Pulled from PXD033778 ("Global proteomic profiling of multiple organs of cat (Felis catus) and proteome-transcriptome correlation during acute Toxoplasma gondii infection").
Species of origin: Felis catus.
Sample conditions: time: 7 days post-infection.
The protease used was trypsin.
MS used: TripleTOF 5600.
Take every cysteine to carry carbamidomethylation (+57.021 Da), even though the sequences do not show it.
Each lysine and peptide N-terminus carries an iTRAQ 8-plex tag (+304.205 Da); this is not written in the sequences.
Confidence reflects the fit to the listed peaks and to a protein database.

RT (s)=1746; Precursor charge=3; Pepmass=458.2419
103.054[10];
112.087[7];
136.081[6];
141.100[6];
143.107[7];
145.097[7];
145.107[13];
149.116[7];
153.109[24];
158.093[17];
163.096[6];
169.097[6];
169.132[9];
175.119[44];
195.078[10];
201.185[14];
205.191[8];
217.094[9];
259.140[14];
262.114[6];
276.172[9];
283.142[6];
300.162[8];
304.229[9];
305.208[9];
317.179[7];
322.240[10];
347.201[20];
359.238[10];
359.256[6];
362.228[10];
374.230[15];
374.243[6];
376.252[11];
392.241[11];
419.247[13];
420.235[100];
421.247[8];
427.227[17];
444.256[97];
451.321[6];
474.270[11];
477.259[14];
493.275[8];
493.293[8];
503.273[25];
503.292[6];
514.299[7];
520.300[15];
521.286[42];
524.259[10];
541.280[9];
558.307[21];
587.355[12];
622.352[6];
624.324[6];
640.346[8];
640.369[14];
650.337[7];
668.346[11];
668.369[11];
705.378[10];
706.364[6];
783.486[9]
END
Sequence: DTFFNPATR (confident)
Precursor error: -3.7 ppm
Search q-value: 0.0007
Protein's organism: Felis catus
Measured neutral mass: 1371.704 Da
Stretches of unproven order: none
Matched peaks:
* 175.119 = y1
* 276.172 = y2
* 347.201 = y3
* 444.256 = y4
* 558.307 = y5
* 705.378 = y6
* 420.235 = b1
* 521.286 = b2
* 668.346 = b3
* 158.093 = y1-NH3
* 259.140 = y2-NH3
* 427.227 = y4-NH3
* 541.280 = y5-NH3
* 503.273 = b2-H2O
* 650.337 = b3-H2O
* 392.241 = a1
* 493.293 = a2
* 640.369 = a3
* 169.097 = internal-PA
* 283.142 = internal-NPA
* 112.087 = R-NH3 immonium